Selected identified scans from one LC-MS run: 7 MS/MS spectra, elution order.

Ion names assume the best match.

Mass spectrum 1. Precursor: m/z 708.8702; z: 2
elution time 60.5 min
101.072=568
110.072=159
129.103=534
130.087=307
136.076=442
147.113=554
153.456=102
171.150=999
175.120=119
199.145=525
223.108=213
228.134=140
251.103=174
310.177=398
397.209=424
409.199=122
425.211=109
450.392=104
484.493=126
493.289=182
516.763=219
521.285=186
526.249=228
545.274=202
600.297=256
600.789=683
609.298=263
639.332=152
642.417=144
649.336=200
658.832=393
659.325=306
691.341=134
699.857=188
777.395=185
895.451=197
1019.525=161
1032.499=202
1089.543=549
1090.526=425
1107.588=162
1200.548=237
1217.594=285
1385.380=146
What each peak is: {"y1": 147.113, "y2": 310.177, "y3": 397.209, "y4": 526.249, "y5": 639.332, "y7": 895.451, "y8": 1032.499, "y8 2+": 516.763, "y9": 1089.543, "y9 2+": 545.274, "y10": 1217.594, "y10 2+": 609.298, "y11 2+": 658.832, "b2": 199.145, "b5": 521.285, "b6": 649.336, "b7": 777.395, "b9": 1019.525, "y1-H2O": 129.103, "y1-NH3": 130.087, "y10-NH3": 1200.548, "y10-H2O 2+": 600.297, "y10-NH3 2+": 600.789, "a2": 171.150, "a5": 493.289, "parent-NH3 2+": 699.857, "internal-SY-CO": 223.108, "internal-VQ": 228.134, "internal-SY": 251.103, "imm(Q)": 101.072, "imm(H)": 110.072, "imm(Y)": 136.076}
Putative peptide: VVQGHQQLESYK isolated at M+1, 0.99
Mods: none | Molecular formula: C62H98N18O20 | Matched intensity: 84% | From protein: Ubiquitin-like modifier-activating enzyme 1 Y (Uba1y, P31254) | Location: 912-923 | Species: Mus musculus | Neutral mass: 1415.726 Da (M+1 peak)

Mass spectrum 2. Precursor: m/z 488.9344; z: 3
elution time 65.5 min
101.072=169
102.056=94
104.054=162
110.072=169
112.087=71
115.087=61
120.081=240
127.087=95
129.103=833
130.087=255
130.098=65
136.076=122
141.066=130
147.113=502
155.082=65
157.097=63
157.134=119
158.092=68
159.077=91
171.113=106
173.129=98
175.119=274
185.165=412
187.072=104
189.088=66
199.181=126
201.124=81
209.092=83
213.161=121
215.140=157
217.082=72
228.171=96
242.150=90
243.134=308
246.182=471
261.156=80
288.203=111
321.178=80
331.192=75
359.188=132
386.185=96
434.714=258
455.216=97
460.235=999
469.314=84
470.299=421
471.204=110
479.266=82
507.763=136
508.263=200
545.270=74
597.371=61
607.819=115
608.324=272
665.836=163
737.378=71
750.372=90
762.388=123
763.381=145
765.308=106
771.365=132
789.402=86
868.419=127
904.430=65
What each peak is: {"y1": 175.119, "y5": 545.270, "y7": 771.365, "y7 2+": 386.185, "y8": 868.419, "y8 2+": 434.714, "b2": 228.171, "b5": 469.314, "b6": 597.371, "y1-NH3": 158.092, "imm(Q)": 101.072, "imm(E)": 102.056, "imm(R-NH3)": 112.087}
Putative peptide: KVAAVQPPEEGPSR, 0.85
Mods: none | Molecular formula: C63H105N19O21 | Matched intensity: 15% | From protein: Eukaryotic translation initiation factor 4B (Eif4b, Q8BGD9) | Location: 511-524 | Species: Mus musculus | Neutral mass: 1463.781 Da | Cleavage: one end was not made by the enzyme

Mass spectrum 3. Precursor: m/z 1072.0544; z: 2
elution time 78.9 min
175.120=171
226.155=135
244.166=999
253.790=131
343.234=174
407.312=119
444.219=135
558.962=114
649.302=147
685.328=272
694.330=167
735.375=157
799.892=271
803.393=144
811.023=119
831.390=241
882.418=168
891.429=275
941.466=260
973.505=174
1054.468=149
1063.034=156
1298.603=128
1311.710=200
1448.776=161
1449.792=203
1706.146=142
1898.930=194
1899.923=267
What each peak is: {"y2": 244.166, "y3": 343.234, "y9": 973.505, "y13": 1311.710, "y14": 1448.776, "b7": 694.330, "b8": 831.390, "b13": 1298.603, "b14 2+": 685.328, "b19": 1898.930, "y2-H2O": 226.155, "b18-H2O 2+": 891.429, "b19-NH3 2+": 941.466, "a8": 803.393, "parent-NH3 2+": 1063.034, "b19 isotope": 1899.923}
Putative peptide: NASVNAHHGPALEAVETTVPK isolated at M+1, 0.90
Mods: none | Molecular formula: C92H148N28O31 | Matched intensity: 66% | From protein: Tyrosine-protein kinase BAZ1B (Baz1b, Q9Z277) | Location: 965-985 | Species: Mus musculus | Neutral mass: 2142.094 Da (M+1 peak)

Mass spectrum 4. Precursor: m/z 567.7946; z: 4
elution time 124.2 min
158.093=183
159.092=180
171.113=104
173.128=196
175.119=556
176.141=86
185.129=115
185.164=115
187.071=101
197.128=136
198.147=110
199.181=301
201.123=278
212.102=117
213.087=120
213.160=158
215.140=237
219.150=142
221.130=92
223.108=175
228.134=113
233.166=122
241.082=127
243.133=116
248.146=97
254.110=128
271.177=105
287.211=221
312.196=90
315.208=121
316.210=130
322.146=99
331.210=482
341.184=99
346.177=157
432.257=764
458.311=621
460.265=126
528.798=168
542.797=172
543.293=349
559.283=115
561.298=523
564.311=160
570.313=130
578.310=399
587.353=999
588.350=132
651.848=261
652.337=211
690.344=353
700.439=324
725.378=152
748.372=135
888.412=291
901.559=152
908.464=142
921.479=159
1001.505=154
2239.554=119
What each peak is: {"y1": 175.119, "y3": 331.210, "y4": 432.257, "y5": 561.298, "y6": 690.344, "b9 2+": 542.797, "b10 2+": 578.310, "b11 2+": 651.848, "b12 2+": 725.378, "y1-NH3": 158.093, "y5-H2O": 543.293, "b3-H2O": 346.177, "a2": 223.108}
Putative peptide: YSIKDLLNHAFFQEETGVR isolated at M+1, 0.99
Mods: none | Molecular formula: C103H155N27O31 | Matched intensity: 35% | From protein: Serine/threonine-protein kinase WNK1 (Wnk1, P83741) | Location: 468-486 | Species: Mus musculus | Neutral mass: 2267.149 Da (M+1 peak)

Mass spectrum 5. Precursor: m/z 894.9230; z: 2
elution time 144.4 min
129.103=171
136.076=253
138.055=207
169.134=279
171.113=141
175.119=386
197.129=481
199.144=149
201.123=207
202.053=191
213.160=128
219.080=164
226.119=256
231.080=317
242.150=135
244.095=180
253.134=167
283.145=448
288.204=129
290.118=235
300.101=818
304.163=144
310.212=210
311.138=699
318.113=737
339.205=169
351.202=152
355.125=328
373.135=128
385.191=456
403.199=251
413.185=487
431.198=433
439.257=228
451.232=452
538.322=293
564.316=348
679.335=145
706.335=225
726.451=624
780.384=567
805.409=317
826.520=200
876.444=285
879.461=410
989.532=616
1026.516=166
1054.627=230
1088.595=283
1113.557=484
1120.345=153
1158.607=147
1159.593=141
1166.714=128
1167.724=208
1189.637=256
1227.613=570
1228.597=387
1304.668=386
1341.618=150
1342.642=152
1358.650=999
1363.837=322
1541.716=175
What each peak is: {"y1": 175.119, "y2": 304.163, "y3": 451.232, "y4": 564.316, "y5": 679.335, "y6": 780.384, "y7": 879.461, "y8": 1026.516, "y9": 1113.557, "y10": 1227.613, "y11": 1358.650, "b2": 231.080, "b3": 318.113, "b4": 431.198, "y11-NH3": 1341.618, "y13-NH3": 1541.716, "b3-H2O": 300.101, "b4-H2O": 413.185, "a3": 290.118, "a4": 403.199, "internal-SI": 201.123, "internal-MS": 219.080}
Putative peptide: (+27.99)-AMSIMNSFVTDIFER, 0.90
Mods: formylation on the N-terminus | Molecular formula: C78H121N19O25S2 | Matched intensity: 44% | From protein: Histone H2B type 1-A (H2bc1, P70696) | Location: 60-74 | Species: Mus musculus | Neutral mass: 1787.831 Da

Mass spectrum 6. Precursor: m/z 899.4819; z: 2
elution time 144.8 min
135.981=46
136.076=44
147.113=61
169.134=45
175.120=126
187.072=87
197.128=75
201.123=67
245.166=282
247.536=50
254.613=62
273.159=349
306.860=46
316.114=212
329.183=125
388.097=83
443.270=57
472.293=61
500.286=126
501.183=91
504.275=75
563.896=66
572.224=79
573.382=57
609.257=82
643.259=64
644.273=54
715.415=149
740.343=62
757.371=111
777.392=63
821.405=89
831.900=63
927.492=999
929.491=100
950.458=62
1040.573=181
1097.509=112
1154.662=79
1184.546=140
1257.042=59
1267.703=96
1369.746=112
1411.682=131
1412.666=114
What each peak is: {"y1": 175.120, "y6": 715.415, "y8": 927.492, "y9": 1040.573, "y11": 1267.703, "b2": 187.072, "b3": 316.114, "b7": 757.371, "b7-NH3": 740.343, "internal-ITN": 329.183}
Putative peptide: ADEITNLIPDIENALR isolated at M+1, 0.90
Mods: none | Molecular formula: C77H129N21O28 | Matched intensity: 41% | From protein: DNA helicase MCM8 (Mcm8, Q9CWV1) | Location: 124-139 | Species: Mus musculus | Neutral mass: 1796.949 Da (M+1 peak)

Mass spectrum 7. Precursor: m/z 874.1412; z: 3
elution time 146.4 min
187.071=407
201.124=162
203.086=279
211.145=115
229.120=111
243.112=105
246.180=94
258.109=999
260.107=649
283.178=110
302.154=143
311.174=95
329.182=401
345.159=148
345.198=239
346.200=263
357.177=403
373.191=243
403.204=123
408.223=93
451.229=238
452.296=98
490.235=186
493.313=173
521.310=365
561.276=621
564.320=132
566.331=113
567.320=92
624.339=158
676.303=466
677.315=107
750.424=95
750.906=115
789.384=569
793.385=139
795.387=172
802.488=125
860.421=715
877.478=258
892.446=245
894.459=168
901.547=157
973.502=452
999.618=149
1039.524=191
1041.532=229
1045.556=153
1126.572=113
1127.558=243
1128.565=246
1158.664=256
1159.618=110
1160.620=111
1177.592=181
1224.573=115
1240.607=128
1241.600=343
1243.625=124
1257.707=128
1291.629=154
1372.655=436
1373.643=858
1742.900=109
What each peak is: {"y3": 403.204, "y4": 490.235, "y5": 561.276, "y6": 676.303, "y7": 789.384, "y8": 860.421, "y9": 973.502, "y11": 1177.592, "y12": 1291.629, "y17": 1742.900, "b2": 187.071, "b3": 258.109, "b4": 357.177, "b6": 567.320, "b7": 624.339, "b10": 877.478, "b12": 1045.556, "b13": 1158.664, "b14": 1257.707, "a4": 329.182, "internal-LD-CO": 201.124, "internal-PL": 211.145, "internal-LD": 229.120, "internal-GPGV": 311.174, "internal-PLGPGV": 521.310, "internal-PALVAN": 566.331}
Putative peptide: GEAVPLGPGVPALVANGFLALDASNNR isolated at M+1, 0.98
Mods: none | Molecular formula: C116H187N33O36 | Matched intensity: 50% | From protein: Uncharacterized protein KIAA2013 (Kiaa2013, Q91X21) | Location: 80-106 | Species: Mus musculus | Neutral mass: 2619.402 Da (M+1 peak)

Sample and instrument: Species sampled: Mus musculus. Digestion: trypsin. Instrument: Q Exactive Plus; fragmentation: HCD.